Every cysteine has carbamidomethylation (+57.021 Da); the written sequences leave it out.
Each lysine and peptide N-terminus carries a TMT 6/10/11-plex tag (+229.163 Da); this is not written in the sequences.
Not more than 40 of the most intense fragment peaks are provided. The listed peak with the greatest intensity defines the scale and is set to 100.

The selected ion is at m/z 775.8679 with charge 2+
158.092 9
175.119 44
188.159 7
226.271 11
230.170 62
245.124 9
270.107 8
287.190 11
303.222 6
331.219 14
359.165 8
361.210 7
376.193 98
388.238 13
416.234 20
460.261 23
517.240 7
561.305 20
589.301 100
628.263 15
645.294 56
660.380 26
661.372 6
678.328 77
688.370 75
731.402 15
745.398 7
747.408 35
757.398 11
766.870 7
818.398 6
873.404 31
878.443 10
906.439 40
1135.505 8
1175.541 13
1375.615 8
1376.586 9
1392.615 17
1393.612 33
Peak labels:
ion	m/z
y1-17	158.092
y1	175.119
whole tag	230.170
y2-17	245.124
internal PGD	270.107
b1	287.190
y4-17	359.165
y4	376.193
a2	388.238
b2	416.234
y7-17	628.263
y7	645.294
b4	678.328
y9	873.404
a6	878.443
b6	906.439
y11	1135.505
b9	1175.541
Call: GEFDVEPGDGGSR
How sure: very high
Mods: only the fixed ones; Theoretical neutral mass: 1549.7212 Da; Mass error: +0.1 ppm; Explained intensity: 54%; Cleavages seen: 6 of 12; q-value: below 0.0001; Source protein: Adenylate cyclase type 3 (ADCY3, O60266); Protein's organism: Homo sapiens; Order not shown by the fragments: F3-D4, V5-E6, P7-D9, G10-S12

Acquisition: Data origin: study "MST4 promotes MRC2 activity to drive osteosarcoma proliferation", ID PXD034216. The sample under study is from Homo sapiens. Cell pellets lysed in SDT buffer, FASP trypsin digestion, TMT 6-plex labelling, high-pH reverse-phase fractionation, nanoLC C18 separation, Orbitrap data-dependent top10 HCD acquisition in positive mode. Conditions of this sample: strain: SaOS-2; material: osteosarcoma cells; tmt mix: MST4 overexpression and empty vector control, three replicates each. Cleavage enzyme: trypsin. Measured on Orbitrap Fusion (HCD).